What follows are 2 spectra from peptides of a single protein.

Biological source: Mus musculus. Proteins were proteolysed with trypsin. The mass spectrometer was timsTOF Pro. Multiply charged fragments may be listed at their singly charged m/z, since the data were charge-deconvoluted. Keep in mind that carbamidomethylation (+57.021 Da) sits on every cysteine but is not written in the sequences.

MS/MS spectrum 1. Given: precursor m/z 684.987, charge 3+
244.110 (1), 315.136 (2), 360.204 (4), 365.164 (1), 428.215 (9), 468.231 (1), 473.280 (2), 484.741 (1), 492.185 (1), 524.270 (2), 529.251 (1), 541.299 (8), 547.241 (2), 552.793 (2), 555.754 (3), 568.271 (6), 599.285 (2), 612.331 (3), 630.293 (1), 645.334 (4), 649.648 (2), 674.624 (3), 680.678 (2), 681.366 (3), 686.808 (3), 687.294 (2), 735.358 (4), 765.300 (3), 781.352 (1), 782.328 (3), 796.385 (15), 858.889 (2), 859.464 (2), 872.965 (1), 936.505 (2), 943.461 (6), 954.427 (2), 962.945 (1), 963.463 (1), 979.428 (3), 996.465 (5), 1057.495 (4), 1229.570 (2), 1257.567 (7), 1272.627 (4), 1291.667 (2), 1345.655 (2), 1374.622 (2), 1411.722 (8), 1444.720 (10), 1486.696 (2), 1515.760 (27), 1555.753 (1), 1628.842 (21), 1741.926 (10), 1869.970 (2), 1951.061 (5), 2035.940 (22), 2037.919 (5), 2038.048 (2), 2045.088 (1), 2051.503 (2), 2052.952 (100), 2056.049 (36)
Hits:
- QNEHCLK[hydroxyisobutyryl]NFDLTEYR - strong
Peaks accounted for: 568.271 is y_4, 681.366 is y_5, 796.385 is y_6, 943.461 is y_7, 1057.495 is y_8, 529.251 is y_8++, 962.945 is y_14++, 782.328 is b_6, 996.465 is b_7, 555.754 is b_8++, 1257.567 is b_9, 686.808 is b_10++, 954.427 is y_14-NH3++, 492.185 is b_4-NH3, 765.300 is b_6-NH3, 979.428 is b_7-NH3, 547.241 is b_8-NH3++, 1229.570 is a_9, 2052.952 is parent

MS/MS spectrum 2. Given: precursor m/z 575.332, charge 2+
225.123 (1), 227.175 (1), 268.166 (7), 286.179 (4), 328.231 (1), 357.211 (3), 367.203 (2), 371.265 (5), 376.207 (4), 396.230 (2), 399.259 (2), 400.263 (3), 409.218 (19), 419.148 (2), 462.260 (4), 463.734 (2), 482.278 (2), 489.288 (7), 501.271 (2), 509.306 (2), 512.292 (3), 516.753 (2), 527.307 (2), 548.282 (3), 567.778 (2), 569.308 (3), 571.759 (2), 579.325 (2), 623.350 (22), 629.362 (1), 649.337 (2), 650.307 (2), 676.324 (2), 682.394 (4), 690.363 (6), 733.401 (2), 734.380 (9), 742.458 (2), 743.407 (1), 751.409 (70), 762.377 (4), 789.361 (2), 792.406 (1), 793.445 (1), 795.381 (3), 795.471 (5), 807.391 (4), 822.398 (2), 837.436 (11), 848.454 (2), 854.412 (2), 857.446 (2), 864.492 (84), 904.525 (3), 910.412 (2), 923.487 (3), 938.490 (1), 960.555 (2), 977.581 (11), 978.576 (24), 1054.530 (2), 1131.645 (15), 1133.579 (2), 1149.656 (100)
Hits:
- ATIIQK[hydroxyisobutyryl]YAR - strong
Peaks accounted for: 409.218 is y_3, 623.350 is y_4, 751.409 is y_5, 376.207 is y_5++, 864.492 is y_6, 977.581 is y_7, 489.288 is y_7++, 286.179 is b_3, 399.259 is b_4, 904.525 is b_7, 734.380 is y_5-NH3, 960.555 is y_7-NH3, 268.166 is b_3-H2O, 509.306 is b_5-H2O, 371.265 is a_4, 1149.656 is parent, 227.175 is II internal

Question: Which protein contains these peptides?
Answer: Unconventional myosin-Vb (Myo5b, P21271).